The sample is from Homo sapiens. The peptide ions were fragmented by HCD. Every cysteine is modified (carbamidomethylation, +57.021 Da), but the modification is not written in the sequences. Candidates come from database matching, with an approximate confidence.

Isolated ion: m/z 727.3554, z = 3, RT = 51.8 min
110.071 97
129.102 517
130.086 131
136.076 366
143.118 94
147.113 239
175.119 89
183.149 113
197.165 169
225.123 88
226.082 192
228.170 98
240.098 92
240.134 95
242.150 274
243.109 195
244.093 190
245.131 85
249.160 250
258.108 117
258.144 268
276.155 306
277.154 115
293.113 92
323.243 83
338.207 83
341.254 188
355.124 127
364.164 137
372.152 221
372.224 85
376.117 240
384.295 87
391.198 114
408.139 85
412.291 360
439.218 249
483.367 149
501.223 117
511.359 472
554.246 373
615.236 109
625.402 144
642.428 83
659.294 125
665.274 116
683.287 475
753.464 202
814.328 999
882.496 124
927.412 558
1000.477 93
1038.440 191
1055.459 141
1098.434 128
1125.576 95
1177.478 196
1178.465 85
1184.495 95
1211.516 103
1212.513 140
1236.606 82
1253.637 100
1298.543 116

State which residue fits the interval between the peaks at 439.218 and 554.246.
Difference 115.028, in line with aspartate (D) (residue mass 115.027).

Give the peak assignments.
y1 147.113; y2 276.155; y3 439.218; y4 554.246; y5 683.287; y6 814.328; y7 927.412; y10 1298.543; b2 228.170; b3 341.254; b4 412.291; b5 511.359; b6 625.402; b7 753.464; b8 882.496; b11 1253.637; y1-H2O 129.102; y1-NH3 130.086; y2-H2O 258.144; y5-H2O 665.274; y8-NH3 1038.440; b3-H2O 323.243; a4 384.295; a5 483.367; int(EN-H2O) 226.082; int(QE-H2O) 240.098; int(QL) 242.150; int(NQ) 243.109; int(EN) 244.093; int(LM) 245.131; int(QE) 258.108; int(YE) 293.113; int(NQE) 372.152; int(MED) 376.117; int(EDY) 408.139; imm. Y 136.076

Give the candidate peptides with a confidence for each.
KVLAVNQENEQLMEDYEK
Certainty: 99%
Could also be: n/a

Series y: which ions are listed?
y1, y2, y3, y4, y5, y6, y7 and y10.

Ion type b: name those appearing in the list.
b2, b3, b4, b5, b6, b7, b8 and b11.

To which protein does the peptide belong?
Alpha-actinin-1 (ACTN1, P12814), residues 264 to 281.

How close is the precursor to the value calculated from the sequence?
Since the calculated m/z is 727.3562, the error works out to -1.1 ppm.